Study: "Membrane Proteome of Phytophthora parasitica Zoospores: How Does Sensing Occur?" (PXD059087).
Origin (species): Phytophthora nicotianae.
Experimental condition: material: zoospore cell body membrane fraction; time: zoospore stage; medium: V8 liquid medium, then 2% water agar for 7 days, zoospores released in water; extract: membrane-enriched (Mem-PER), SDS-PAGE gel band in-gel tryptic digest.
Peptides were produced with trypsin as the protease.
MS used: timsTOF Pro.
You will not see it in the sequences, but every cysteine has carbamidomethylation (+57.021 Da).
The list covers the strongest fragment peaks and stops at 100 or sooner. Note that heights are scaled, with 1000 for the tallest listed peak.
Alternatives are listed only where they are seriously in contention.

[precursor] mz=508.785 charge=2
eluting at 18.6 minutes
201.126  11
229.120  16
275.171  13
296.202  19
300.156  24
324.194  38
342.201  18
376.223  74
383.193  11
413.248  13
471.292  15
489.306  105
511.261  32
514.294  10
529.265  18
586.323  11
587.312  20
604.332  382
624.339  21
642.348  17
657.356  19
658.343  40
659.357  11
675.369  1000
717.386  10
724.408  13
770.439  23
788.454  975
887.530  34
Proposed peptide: EVIADLTQK 0.99
Monoisotopic mass: 1015.5550 Da
Share of listed intensity explained: 94%
Backbone bonds with an ion: 7 of 8
Measured neutral mass: 1015.555 Da
Marked peaks: 675.369 (y6) | 788.454 (y7) | 604.332 (y5) | 489.306 (y4) | 376.223 (y3) | 658.343 (y6-NH3) | 324.194 (b3-H2O) | 887.530 (y8) | 300.156 (internal IAD) | 770.439 (y7-H2O) | 587.312 (y5-NH3) | 657.356 (y6-H2O) | 342.201 (b3) | 229.120 (b2) | 471.292 (y4-H2O) | 275.171 (y2) | 586.323 (y5-H2O) | 201.126 (a2)